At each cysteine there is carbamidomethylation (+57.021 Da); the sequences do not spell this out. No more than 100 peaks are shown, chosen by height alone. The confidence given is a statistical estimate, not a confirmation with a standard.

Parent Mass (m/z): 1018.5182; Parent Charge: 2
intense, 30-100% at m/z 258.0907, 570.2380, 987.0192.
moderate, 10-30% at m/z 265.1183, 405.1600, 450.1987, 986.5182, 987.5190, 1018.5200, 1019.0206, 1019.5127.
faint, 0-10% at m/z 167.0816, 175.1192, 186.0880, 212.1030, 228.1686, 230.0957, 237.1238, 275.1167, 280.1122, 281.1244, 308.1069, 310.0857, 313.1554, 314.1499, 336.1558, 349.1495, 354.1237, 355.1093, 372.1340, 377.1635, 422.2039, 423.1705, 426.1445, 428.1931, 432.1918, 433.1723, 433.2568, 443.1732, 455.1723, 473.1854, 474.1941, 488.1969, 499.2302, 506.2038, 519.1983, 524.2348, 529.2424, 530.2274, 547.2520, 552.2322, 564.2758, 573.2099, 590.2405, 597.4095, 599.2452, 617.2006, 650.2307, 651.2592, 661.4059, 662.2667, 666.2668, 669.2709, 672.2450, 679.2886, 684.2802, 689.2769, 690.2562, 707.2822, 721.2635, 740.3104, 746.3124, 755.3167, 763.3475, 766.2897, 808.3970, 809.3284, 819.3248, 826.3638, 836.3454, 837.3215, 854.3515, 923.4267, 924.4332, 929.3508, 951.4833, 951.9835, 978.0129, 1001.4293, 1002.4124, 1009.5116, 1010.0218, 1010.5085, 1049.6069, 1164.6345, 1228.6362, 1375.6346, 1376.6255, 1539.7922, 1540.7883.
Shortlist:
#1 YLRPYDDISHDLM(ox)LLR (0.90)
Chemical formula: C91H142N24O27S
Calculated monoisotopic mass: 2035.0197 Da
Precursor mass error: +1.1 ppm
Protein match: Kallikrein-1E2 (KLK1E2, Q6H321)
Location: 110-125
Observed mass: 2035.022 Da
Order not fixed by the main ion series: Y1-R3, P4-D6, I8-D11, L12-L15
Ions assigned: 175.1192: y1; 661.4059: y5; 1228.6362: y10; 433.2568: b3; 808.3970: b6; 923.4267: b7; 1375.6346: b11; 597.4095: y5-CH4SO; 1049.6069: y9-CH4SO; 1164.6345: y10-CH4SO; 986.5182: prec-CH4SO++; 1009.5116: prec-H2O++; 1018.5200: prec++; 924.4332: b7 M+1; 987.0192: prec-CH4SO++ M+1; 987.5190: prec-CH4SO++ M+2; 1010.0218: prec-H2O++ M+1; 1019.0206: prec++ M+1

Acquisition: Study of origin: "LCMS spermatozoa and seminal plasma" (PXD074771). Sampled organism(s): Equus caballus. Recorded for this sample: material: spermatozoa (semen pellet). Proteolytic enzyme: trypsin. For these measurements the instrument was Q Exactive HF and fragmentation was done by HCD.